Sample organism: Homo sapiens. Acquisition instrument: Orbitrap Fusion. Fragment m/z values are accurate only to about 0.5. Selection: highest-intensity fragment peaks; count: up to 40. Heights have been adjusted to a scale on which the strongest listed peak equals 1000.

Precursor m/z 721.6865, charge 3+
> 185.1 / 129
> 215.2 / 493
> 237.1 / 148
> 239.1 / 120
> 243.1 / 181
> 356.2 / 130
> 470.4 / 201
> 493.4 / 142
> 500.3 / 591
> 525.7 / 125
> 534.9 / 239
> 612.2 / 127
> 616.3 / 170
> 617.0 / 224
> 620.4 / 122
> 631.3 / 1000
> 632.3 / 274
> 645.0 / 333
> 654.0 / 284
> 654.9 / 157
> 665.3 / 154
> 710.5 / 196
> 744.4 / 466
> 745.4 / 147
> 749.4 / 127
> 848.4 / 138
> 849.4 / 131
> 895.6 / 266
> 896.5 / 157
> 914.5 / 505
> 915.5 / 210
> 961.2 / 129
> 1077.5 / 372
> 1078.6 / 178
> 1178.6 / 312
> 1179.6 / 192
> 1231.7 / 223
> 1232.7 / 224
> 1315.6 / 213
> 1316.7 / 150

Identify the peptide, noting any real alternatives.
ELMTHHVHTYGLIMGGSNR(+10) (confidence 99%)

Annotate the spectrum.
  185.1 y1
  215.2 a2
  243.1 b2
  356.2 b3-H2O
  493.4 b8++
  500.3 y5
  534.9 b9-H2O++
  612.2 b5
  631.3 y6
  632.3 y6 isotope
  645.0 b11-H2O++
  654.0 b11++
  710.5 b12++
  744.4 y7
  745.4 y7 isotope
  749.4 b6
  848.4 b7
  895.6 y16++
  914.5 y9
  915.5 y9 isotope
  961.2 y17++
  1077.5 y10
  1078.6 y10 isotope
  1178.6 y11
  1179.6 y11 isotope
  1315.6 y12
  1316.7 y12 isotope